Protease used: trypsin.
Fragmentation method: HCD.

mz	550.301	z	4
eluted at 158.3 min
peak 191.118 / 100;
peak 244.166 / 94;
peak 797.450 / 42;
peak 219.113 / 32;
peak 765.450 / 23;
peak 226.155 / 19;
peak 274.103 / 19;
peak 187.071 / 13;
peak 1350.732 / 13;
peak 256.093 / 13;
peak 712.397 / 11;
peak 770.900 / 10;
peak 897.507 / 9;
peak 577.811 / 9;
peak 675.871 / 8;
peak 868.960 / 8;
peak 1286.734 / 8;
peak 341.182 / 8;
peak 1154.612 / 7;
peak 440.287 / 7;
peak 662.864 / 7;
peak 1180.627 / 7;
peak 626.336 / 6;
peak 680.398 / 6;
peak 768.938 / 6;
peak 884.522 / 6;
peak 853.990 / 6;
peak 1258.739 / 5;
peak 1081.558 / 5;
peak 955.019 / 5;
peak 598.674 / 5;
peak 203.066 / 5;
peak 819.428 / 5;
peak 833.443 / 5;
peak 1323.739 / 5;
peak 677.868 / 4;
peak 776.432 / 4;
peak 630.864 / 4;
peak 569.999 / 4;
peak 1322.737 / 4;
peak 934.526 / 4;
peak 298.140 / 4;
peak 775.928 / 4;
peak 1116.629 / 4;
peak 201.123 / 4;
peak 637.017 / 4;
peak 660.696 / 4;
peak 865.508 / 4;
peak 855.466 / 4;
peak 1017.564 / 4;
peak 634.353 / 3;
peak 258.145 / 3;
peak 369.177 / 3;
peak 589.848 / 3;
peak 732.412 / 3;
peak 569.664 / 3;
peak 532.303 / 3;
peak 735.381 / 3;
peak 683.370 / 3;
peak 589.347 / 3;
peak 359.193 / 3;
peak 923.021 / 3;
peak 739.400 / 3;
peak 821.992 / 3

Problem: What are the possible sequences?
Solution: AFADSLGLVM[Oxidation]HRPSLFPVPK
Estimated probability: 99%

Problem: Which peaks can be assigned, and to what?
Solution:
191.118	a2+
244.166	y2+
797.450	y14++
219.113	b2+
765.450	y14-CH4SO++
226.155	y2-H2O+
274.103	int. ADS
187.071	int. AD
256.093	int. ADS-H2O
712.397	y12++
897.507	y16++
440.287	y4+
662.864	y11++
680.398	y12-CH4SO++
768.938	y13++
884.522	y8+
853.990	y15++
955.019	y17++
598.674	y16+++
203.066	int. DS
630.864	y11-CH4SO++
569.999	y15+++ isotope
201.123	int. SL
637.017	y17+++
660.696	y18+++
865.508	y16-CH4SO++
258.145	int. SLG
589.848	y10++ isotope
569.664	y15+++
589.347	y10++
923.021	y17-CH4SO++
821.992	y15-CH4SO++

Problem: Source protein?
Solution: TIGR01777 family protein (CT0131, Q8KG37), residues 245 to 264.

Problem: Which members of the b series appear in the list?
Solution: b2.

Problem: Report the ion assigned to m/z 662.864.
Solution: Peak m/z 662.864 -> y11++: the last 11 residues (MHRPSLFPVPK), charge 2+.